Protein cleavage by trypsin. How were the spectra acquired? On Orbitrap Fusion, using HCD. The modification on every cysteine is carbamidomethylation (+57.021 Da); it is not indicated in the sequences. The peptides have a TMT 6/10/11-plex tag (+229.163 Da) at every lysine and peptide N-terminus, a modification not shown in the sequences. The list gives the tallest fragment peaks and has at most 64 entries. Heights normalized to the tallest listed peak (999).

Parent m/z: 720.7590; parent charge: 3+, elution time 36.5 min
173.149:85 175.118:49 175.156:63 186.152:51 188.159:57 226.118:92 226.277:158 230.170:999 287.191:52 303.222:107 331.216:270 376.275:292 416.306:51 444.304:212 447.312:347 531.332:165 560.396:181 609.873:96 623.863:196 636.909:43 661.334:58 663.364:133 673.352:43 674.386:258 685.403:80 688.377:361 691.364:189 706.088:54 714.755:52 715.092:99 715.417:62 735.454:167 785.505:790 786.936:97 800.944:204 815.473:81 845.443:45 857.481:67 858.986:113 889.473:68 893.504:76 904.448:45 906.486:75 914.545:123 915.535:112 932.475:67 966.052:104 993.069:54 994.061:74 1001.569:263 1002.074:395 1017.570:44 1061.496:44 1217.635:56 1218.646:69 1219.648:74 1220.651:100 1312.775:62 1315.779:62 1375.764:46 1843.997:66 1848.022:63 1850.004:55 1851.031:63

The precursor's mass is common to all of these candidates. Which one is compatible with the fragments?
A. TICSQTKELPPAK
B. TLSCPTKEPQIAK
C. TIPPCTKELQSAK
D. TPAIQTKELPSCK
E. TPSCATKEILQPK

TLSCPTKEPQIAK, option B. Number of matched b and y ions: 9 for A, 19 for B, 7 for C, 3 for D and 3 for E.

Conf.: 99%
Peak identities:
int PQ 226.118
intact tag 230.170
a1 303.222
b1 331.216
y1 376.275
a2 416.306
b2 444.304
y2 447.312
b3 531.332
y3 560.396
b7^2 623.863
a4 663.364
b4-H2O 673.352
int PTKE 685.403
b8^2 688.377
b4 691.364
precursor-H2O^3 714.755
precursor-NH3^3 715.092
y9^2 735.454
y5 785.505
b10^2 800.944
y10^2 815.473
b11^2 857.481
y11^2 858.986
b6 889.473
y6 914.545
y12^2 915.535
b8 1375.764